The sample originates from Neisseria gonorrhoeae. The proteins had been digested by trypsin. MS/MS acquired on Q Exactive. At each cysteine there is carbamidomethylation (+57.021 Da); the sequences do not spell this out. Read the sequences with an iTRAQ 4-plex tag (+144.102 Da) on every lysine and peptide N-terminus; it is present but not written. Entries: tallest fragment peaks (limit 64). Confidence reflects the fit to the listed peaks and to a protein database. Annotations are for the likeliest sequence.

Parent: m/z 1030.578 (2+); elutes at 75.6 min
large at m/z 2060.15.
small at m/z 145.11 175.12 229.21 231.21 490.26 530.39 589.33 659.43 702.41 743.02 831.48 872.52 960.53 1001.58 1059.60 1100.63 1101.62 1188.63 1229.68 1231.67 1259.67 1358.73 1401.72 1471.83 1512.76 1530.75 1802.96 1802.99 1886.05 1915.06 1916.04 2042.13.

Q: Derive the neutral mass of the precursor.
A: Neutral mass: 2059.141 Da; formula: (m/z − 1.00728) × 2.

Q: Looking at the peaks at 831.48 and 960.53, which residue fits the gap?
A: Subtraction gives 129.05, which matches the residue mass of glutamate (E) (129.04).

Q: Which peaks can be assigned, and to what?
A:
145.11  intact tag
175.12  y1
490.26  y4
530.39  b2
589.33  y5
659.43  b3
702.41  y6
831.48  b5
872.52  y8
960.53  b6
1059.60  b7
1100.63  y10
1188.63  b8
1229.68  y11
1231.67  a9
1259.67  b9
1358.73  b10
1401.72  y13
1471.83  b11
1512.76  y14-H2O
1530.75  y14
1802.96  y15
1886.05  b15
2060.15  precursor

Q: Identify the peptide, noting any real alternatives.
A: LKEGDEVEAVIVTVDR, 0.99

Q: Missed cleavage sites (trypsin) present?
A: The peptide has 1, after K2.

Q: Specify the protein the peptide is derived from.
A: 30S ribosomal protein S1 (E8M63_01495, A0AAX2TSM8), residues 496 to 511 (not unique: other genes encoding it, 2).

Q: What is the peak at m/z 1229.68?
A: m/z 1229.68 is y11: the last 11 residues (EVEAVIVTVDR), charge 1+.

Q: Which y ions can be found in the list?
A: y1, y4, y5, y6, y8, y10, y11, y13, y14 and y15.